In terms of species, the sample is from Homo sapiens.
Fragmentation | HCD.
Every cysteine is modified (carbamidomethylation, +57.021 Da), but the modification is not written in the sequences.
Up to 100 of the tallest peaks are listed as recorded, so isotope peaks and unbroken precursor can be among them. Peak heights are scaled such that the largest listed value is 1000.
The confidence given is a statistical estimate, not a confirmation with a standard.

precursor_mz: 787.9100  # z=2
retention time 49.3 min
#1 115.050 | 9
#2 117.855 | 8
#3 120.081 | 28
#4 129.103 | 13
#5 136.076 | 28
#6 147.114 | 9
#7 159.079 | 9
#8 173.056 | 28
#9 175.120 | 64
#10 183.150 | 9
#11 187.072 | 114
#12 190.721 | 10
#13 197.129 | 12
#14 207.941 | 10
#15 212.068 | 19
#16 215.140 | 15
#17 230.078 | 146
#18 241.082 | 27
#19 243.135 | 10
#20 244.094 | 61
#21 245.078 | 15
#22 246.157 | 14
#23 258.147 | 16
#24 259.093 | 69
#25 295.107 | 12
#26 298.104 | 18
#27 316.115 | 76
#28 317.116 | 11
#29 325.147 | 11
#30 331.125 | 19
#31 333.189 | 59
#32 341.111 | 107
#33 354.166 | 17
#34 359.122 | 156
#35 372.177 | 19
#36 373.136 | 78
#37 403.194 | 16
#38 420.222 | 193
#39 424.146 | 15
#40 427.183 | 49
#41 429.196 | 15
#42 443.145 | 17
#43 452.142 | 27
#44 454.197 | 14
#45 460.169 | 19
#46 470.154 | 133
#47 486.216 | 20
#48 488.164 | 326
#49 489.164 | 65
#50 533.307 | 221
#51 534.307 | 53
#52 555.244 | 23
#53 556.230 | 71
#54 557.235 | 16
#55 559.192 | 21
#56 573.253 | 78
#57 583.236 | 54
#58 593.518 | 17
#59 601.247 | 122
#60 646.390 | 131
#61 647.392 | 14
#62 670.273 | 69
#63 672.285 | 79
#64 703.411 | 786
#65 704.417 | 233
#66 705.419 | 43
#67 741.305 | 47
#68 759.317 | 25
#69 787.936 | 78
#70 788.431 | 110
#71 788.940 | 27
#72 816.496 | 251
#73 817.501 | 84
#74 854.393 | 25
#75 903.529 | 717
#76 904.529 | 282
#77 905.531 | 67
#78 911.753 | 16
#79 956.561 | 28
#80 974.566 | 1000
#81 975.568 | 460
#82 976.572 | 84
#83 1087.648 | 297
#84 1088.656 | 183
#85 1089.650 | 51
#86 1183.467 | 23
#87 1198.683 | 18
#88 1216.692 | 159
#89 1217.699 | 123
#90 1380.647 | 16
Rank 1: DGGEEIASIGILSSAR
Estimated probability: 0.99
Mods: none; Molecular formula: C65H111N19O26; Theoretical neutral mass: 1573.7948 Da; Intensity explained: 90%; Cleavages seen: 14 of 15; Protein's organism: Homo sapiens; Neutral mass: 1573.805 Da; Order not fixed by the main ion series: D1-G2
Peaks accounted for: 115.05 -> internal GG, 173.06 -> b2, 175.12 -> y1, 187.07 -> internal GE, 212.07 -> b3-18, 215.14 -> internal EI-28, 230.08 -> b3, 241.08 -> internal EE-18, 243.14 -> internal EI, 244.09 -> internal GGE, 246.16 -> y2, 258.15 -> internal SIG, 259.09 -> internal EE, 298.10 -> internal GEE-18, 316.12 -> internal GEE, 317.12 -> internal GEE+i, 331.13 -> a4, 333.19 -> y3, 341.11 -> b4-18, 354.17 -> internal EEI-18, 359.12 -> b4, 372.18 -> internal EEI, 373.14 -> internal GGEE, 403.19 -> y4-17, 420.22 -> y4, 429.20 -> internal GEEI, 460.17 -> a5, 470.15 -> b5-18, 488.16 -> b5, 489.16 -> b5+i, 533.31 -> y5, 534.31 -> y5+i, 573.25 -> a6, 583.24 -> b6-18, 601.25 -> b6, 646.39 -> y6, 647.39 -> y6+i, 672.29 -> b7, 703.41 -> y7, 704.42 -> y7+i, 705.42 -> y7+2i, 741.31 -> b8-18, 759.32 -> b8, 816.50 -> y8, 817.50 -> y8+i, 854.39 -> b9-18, 903.53 -> y9, 904.53 -> y9+i, 905.53 -> y9+2i, 956.56 -> y10-18, 974.57 -> y10, 975.57 -> y10+i, 976.57 -> y10+2i, 1087.65 -> y11, 1088.66 -> y11+i, 1198.68 -> y12-18, 1216.69 -> y12, 1217.70 -> y12+i